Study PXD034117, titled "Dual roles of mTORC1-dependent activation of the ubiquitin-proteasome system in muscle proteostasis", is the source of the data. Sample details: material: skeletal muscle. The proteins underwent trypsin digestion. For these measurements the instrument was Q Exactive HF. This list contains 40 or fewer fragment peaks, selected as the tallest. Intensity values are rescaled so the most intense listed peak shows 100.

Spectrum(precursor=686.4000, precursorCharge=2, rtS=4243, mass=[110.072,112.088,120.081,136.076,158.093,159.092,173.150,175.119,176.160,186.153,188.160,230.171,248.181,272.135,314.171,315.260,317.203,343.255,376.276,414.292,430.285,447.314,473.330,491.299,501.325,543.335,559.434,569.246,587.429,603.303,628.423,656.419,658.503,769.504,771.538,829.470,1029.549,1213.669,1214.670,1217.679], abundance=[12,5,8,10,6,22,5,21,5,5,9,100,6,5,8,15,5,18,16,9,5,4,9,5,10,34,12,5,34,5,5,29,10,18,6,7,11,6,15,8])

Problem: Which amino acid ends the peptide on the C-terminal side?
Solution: Arginine, R.

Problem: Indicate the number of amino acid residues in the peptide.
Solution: 9 amino acid residues.

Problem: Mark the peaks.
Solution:
mz,ion
112.088,immonium R-17
158.093,y1-17
159.092,immonium W
175.119,y1
230.171,intact tag
272.135,y2-17
314.171,internal-AEI
315.260,a1
343.255,b1
414.292,b2
543.335,b3
603.303,y4
628.423,a4
656.419,b4
769.504,b5
829.470,y6
1029.549,y8

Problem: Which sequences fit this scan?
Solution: [TMT6plex]-LAEIIWQNR - 90%

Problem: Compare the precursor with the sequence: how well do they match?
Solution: Calc. m/z 686.4009, error -1.4 ppm.